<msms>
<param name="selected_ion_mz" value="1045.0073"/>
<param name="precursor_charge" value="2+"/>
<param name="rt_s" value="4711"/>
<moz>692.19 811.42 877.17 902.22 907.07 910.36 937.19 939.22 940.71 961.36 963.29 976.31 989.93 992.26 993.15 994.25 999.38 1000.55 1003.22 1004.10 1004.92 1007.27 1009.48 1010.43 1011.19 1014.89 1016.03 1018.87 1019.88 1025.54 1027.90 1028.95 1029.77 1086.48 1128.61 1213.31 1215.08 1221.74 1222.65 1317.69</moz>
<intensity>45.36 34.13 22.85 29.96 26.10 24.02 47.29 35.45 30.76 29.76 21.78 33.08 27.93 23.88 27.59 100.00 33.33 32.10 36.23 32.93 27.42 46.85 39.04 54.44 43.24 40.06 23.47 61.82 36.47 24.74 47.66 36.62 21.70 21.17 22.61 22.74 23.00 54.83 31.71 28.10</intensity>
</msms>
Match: none found
Neutral mass: 2088.000 Da

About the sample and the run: The proteins underwent trypsin digestion. For these spectra the fragmentation method was CID. The fragment scans are low resolution (about ±0.5 m/z).